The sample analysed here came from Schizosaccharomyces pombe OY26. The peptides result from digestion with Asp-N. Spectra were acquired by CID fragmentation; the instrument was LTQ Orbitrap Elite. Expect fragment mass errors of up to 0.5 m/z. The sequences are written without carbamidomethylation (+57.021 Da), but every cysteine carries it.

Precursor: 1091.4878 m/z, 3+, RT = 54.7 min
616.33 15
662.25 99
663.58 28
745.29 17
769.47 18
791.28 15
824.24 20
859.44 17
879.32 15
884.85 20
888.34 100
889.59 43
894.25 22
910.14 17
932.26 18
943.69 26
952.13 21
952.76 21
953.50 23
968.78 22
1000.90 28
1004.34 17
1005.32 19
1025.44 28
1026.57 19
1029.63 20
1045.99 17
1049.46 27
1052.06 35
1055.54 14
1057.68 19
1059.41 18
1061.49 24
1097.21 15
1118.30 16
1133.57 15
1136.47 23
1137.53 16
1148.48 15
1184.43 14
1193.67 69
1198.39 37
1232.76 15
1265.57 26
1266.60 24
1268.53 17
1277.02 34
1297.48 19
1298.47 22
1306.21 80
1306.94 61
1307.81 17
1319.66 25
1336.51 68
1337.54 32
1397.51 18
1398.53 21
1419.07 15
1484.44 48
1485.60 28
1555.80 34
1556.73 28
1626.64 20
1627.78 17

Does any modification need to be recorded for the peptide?
No, none.

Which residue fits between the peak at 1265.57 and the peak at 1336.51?
The distance between the peaks is 70.94, which fits the residue mass of alanine (A), 71.04.

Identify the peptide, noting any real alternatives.
DAEYNQSAKEEAPAAAAASENEHPEPKESTT
Probability: 99%
Alternatives: n/a

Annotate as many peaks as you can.
y6 662.25
y7 791.28
b17 2+ 859.44
b8 879.32
y17 2+ 884.85
y8 888.34
y19 2+ 968.78
y20 2+ 1004.34
y9 1025.44
y9 iso1 1026.57
b30 3+ 1052.06
y22 2+ 1133.57
b10 1136.47
b10 iso1 1137.53
b11 1265.57
b11 iso1 1266.60
y11 1268.53
y25 2+ 1277.02
b25 2+ 1306.21
b12 1336.51
b12 iso1 1337.54
y12 or y27 2+ 1397.51
b27 2+ 1419.07
y13 1484.44
y13 iso1 1485.60
y14 1555.80
y14 iso1 1556.73
y15 1626.64
y15 iso1 1627.78

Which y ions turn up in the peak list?
y6, y7, y8, y9, y11, y13, y14, y15, y17, y19, y20, y22 and y25.

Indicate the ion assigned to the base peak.
m/z 888.34: y8, the last 8 residues (PEPKESTT), charge 1+.